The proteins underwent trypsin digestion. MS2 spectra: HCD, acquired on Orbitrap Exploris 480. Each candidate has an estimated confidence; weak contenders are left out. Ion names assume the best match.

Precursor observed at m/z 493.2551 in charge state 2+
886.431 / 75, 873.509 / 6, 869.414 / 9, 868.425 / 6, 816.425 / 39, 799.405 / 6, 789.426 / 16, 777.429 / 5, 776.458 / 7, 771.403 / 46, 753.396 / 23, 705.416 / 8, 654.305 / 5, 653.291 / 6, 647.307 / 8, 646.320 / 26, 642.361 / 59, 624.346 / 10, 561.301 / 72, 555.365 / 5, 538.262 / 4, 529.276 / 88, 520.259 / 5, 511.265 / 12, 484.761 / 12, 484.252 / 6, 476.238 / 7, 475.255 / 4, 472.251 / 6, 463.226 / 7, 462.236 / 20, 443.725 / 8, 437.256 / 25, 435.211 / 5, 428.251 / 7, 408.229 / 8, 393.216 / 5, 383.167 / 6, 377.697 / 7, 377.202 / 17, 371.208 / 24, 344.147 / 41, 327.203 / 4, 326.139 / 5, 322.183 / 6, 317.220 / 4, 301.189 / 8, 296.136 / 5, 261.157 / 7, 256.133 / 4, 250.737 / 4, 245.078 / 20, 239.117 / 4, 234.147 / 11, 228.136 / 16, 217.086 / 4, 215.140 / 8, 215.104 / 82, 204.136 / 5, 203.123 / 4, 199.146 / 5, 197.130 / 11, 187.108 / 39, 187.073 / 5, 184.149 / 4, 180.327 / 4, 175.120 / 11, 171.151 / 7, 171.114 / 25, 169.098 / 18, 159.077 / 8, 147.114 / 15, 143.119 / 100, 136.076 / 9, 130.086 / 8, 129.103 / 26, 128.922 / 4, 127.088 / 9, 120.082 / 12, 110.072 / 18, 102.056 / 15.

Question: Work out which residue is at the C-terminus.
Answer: The residue is lysine (K).

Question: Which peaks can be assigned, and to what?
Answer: 147.11 y1 +K, 234.15 y2 +S, 371.21 y3 +H, 472.25 y4 +T, 529.28 y5 +G, 642.36 y6 +I, 771.40 y7 +E, 886.43 y8 +D, 215.10 b2 +VD, 344.15 b3 +E, 129.10 y1-H2O, 130.09 y1-NH3, 511.27 y5-H2O, 624.35 y6-H2O, 753.40 y7-H2O, 377.20 y7-H2O 2+, 868.43 y8-H2O, 435.21 y8-NH3 2+, 326.14 b3-H2O, 187.11 a2, 484.25 prec-H2O 2+, 143.12 int(IG-CO), 159.08 int(GT), 171.11 int(IG), 239.12 int(TH), 245.08 int(DE), 296.14 int(GTH), 383.17 int(GTHS), 102.06 immonium E, 110.07 immonium H

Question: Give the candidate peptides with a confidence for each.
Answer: {"VDEIGTHSK": 0.99}

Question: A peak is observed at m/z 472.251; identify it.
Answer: m/z 472.251 is y4: the last 4 residues (THSK), charge 1+.

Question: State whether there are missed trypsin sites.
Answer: No site was missed.